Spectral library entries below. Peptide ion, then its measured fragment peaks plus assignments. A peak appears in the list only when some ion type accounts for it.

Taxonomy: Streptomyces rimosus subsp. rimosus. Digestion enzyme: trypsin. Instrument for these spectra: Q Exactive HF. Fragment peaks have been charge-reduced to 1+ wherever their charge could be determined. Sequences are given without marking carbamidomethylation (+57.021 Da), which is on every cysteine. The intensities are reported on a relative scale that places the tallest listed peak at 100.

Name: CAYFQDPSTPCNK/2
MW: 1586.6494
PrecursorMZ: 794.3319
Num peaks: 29
120.081 11 imm. F
129.103 14 y(1)-H2O
130.086 4 y(1)-NH3
133.043 6 a(1)
136.076 23 imm. Y
147.113 5 y(1)
204.081 46 a(2)
232.075 68 b(2)
244.093 6 int QD
258.091 7 int PC
261.153 13 y(2)
283.144 7 int YF-CO
311.139 6 int YF
367.146 3 a(3)
372.135 2 int PCN
377.127 3 b(3)-H2O
395.139 83 b(3)
421.188 5 y(3)
501.217 10 y(4)-NH3
518.241 100 y(4)
542.204 3 b(4)
619.290 15 y(5)
706.323 3 y(6)
803.374 74 y(7)
918.402 17 y(8)
1029.439 10 y(9)-NH3
1046.454 5 y(9)
1193.532 18 y(10)
1356.590 8 y(11)
Assignment confidence: very high

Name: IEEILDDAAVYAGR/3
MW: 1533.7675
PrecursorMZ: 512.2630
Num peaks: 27
136.076 31 imm. Y
143.118 11 int AV-CO
158.093 8 y(1)-NH3
171.114 4 int AV
175.120 19 y(1)
207.113 4 int YA-CO
215.114 6 y(2)-NH3
215.140 15 a(2)
229.118 6 int LD
231.062 5 int DD
232.141 9 y(2)
235.108 4 int YA
243.134 17 b(2)
286.152 6 y(3)-NH3
302.099 3 int DDA
303.178 31 y(3)
344.147 9 int LDD
372.178 26 b(3)
449.215 6 y(4)-NH3
466.243 100 y(4)
485.264 17 b(4)
565.312 45 y(5)
598.346 5 b(5)
636.348 28 y(6)
707.386 3 y(7)
822.410 4 y(8)
937.437 4 y(9)
Assignment confidence: very high